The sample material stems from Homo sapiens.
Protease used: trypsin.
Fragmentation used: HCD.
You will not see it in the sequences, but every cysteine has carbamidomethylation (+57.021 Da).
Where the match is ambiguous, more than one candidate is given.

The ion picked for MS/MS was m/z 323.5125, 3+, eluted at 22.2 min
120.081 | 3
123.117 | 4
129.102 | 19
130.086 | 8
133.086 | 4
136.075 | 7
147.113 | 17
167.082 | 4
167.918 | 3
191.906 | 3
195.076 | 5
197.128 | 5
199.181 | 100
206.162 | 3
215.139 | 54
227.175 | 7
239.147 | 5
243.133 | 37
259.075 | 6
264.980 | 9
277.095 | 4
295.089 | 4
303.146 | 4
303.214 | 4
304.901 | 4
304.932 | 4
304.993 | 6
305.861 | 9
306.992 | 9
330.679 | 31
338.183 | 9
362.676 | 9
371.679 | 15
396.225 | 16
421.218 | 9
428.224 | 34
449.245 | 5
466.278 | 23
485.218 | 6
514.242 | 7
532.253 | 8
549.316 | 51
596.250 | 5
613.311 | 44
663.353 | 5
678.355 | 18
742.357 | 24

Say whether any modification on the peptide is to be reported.
Yes. Mods: oxidation on M4.

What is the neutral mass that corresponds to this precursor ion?
Applying (m/z − 1.00728) × 3 yields 967.516 Da.

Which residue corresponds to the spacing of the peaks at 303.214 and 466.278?
Taking the difference yields 163.064, in agreement with tyrosine (Y), residue mass 163.063.

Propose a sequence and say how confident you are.
LLEM(ox)YRK
Estimated confidence: 0.99

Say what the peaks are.
129.102 (y1-H2O), 130.086 (y1-NH3), 136.075 (imm(Y)), 147.113 (y1), 199.181 (a2), 215.139 (int. LE-CO), 227.175 (b2), 243.133 (int. LE), 303.214 (y2), 362.676 (y5-H2O^2), 371.679 (y5^2), 396.225 (y6-CH4SO^2), 428.224 (y6^2), 449.245 (y3-NH3), 466.278 (y3), 549.316 (y4-CH4SO), 596.250 (int. EM(ox)YR), 613.311 (y4), 678.355 (y5-CH4SO), 742.357 (y5)

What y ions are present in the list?
y1, y2, y3, y4, y5 and y6.